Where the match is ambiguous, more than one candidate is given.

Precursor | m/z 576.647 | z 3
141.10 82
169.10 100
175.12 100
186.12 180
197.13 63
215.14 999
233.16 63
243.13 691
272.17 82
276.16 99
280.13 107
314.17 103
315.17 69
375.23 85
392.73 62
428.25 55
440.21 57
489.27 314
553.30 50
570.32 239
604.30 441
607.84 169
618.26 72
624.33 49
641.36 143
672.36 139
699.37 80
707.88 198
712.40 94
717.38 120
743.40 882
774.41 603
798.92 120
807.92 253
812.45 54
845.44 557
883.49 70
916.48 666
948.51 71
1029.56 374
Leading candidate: LEAAEK[Carbamidomethyl]LAAGLDNVTR (fairly high)
Formula: C73H126N22O26 | Monoisotopic mass: 1726.9214 Da | Explained intensity: 83% | Bond coverage: 15 of 15 | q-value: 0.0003 | Neutral mass: 1726.919 Da | Residues whose order the peaks leave open: none
Annotated peaks: 175.12: y1, 276.16: y2, 375.23: y3, 489.27: y4, 604.30: y5, 717.38: y6, 774.41: y7, 845.44: y8, 916.48: y9, 1029.56: y10, 607.84: y11++, 672.36: y12++, 707.88: y13++, 743.40: y14++, 807.92: y15++, 243.13: b2, 314.17: b3, 699.37: b6, 812.45: b7, 883.49: b8, 798.92: y15-H2O++, 215.14: a2, 315.17: EK[Carbamidomethyl] internal, 428.25: EK[Carbamidomethyl]L internal

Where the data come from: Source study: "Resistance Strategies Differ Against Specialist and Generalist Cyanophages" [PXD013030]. Recorded for this sample: organism: Synechococcus; treatment: cyanophage infection. Protease for the digest: trypsin. Measured on Q Exactive (HCD).